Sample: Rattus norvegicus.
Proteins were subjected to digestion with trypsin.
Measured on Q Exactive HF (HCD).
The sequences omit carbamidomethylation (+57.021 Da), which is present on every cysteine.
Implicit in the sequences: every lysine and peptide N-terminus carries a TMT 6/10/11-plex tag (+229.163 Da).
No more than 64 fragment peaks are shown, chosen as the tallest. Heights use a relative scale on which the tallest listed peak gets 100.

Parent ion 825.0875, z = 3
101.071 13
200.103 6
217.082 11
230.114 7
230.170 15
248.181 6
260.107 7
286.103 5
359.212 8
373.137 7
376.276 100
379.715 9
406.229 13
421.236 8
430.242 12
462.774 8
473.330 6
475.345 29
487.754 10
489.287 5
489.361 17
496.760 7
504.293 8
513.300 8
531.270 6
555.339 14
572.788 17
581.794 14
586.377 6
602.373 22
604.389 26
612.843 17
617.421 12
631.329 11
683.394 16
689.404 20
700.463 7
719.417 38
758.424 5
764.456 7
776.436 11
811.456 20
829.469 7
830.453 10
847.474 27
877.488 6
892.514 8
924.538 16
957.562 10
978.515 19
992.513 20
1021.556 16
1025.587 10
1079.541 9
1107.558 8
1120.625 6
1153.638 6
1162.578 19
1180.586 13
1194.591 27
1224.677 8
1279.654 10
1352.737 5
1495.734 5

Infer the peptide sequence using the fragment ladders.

From precursor m/z 825.0875 and charge 3+, the neutral mass comes to 2472.241 Da.

y series, reading in from the C-terminus, initial value water plus a proton (19.018):
y1 376.276: +357.258 = K(+229.16)
y2 475.345: +99.069 = V
y3 604.389: +129.044 = E
y4 719.417: +115.028 = D
y5 847.474: +128.057 = Q
y6 978.515: +131.041 = M
y7 1107.558: +129.043 = E
y8 1194.591: +87.033 = S
Step from the last y ion to MH+: 1278.66 = residues not identified by this step

b series, reading in from the N-terminus, initial value a proton (1.007):
b(n) 489.287: +488.280 = a gap (could be C(+57.02) + V, or M + Q, after taking off the terminal +229.16, in either order)
b(n) 602.373: +113.086 = L/I
b(n) 689.404: +87.031 = S
b(n) 776.436: +87.032 = S
b(n) 877.488: +101.052 = T
b(n) 992.513: +115.025 = D
b(n) 1079.541: +87.028 = S
b(n) 1180.586: +101.045 = T
b(n) 1279.654: +99.068 = V
b(n) 1495.734: +216.080 = a gap (could be D + T, or E + S, in either order)

Together the steps give [488.280 Da]LSSTDSTVSEMQDEVK, with each open stretch written as its mass. L = Leu or Ile.

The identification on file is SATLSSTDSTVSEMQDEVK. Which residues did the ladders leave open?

Gap 488.280 -> [+229.1629]-SAT (488.280)
The peptide's calculated mass is 2472.231 Da.

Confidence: firm
Assignments: 376.276 is y1; 719.417 is y4; 475.345 is y2; 847.474 is y5; 1194.591 is y8; 604.389 is y3; 602.373 is b4; 992.513 is b8; 689.404 is b5; 978.515 is y6; 1162.578 is b10-H2O; 230.170 is whole tag; 101.071 is Imm-Q; 1180.586 is b10; 776.436 is b6; 217.082 is int. TD; 1279.654 is b11; 830.453 is y5-NH3; 1079.541 is b9; 1107.558 is y7; 260.107 is int. MQ; 829.469 is y5-H2O; 373.137 is int. QDE; 877.488 is b7; 586.377 is y3-H2O; 489.287 is b3; 1495.734 is b13; 758.424 is b6-H2O
Probable co-eluting peptide: EPVQQLTQAQVEQM[+15.9949]QLK [z=3] - 489.361 is y2; 555.339 is b3; 617.421 is y3; 683.394 is b4; 764.456 is y4; 811.456 is b5; 892.514 is y5; 924.538 is b6; 1021.556 is y6; 1025.587 is b7; 1120.625 is y7; 1153.638 is b8; 1224.677 is b9; 1352.737 is b10